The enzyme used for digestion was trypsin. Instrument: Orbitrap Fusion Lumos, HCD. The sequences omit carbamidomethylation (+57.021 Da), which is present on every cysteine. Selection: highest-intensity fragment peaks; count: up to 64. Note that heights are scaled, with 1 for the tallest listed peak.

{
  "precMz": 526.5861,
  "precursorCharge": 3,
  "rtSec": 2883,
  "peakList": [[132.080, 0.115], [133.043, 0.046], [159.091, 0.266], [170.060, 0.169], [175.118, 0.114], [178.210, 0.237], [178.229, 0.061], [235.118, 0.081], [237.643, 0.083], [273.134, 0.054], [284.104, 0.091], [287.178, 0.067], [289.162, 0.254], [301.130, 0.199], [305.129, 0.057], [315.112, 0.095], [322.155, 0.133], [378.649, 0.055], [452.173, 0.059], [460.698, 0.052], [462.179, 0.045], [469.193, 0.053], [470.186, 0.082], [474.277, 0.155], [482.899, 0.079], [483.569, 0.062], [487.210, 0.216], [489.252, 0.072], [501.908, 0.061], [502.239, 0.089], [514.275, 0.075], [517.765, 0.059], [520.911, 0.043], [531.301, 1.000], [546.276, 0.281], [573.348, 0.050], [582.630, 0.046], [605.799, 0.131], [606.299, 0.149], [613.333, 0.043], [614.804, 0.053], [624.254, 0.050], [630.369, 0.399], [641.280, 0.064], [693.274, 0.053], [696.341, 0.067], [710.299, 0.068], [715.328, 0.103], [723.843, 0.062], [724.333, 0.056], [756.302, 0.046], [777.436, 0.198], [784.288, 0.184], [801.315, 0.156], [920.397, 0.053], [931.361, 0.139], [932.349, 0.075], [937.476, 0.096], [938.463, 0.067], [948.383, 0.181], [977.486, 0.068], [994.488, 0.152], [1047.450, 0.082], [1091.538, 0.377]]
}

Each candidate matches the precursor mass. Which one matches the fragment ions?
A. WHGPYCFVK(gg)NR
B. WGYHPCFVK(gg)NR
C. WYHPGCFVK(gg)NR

Pick C, WYHPGCFVK(gg)NR.

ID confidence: 99%
Annotation:
175.118 y1+
289.162 y2+
531.301 y3+
630.369 y4+
777.436 y5+
937.476 y6+
994.488 y7+
1091.538 y8+
546.276 y8++
614.804 y9++
696.341 y10++
487.210 b3+
641.280 b5+
801.315 b6+
948.383 b7+
1047.450 b8+
514.275 y3-NH3+
469.193 b3-H2O+
322.155 a2+
520.911 precursor-NH3+++
235.118 int(HP)
273.134 int(YH-CO)
301.130 int(YH)
315.112 int(PGC)
452.173 int(HPGC)
462.179 int(PGCF)
133.043 immonium C(cam)
159.091 immonium W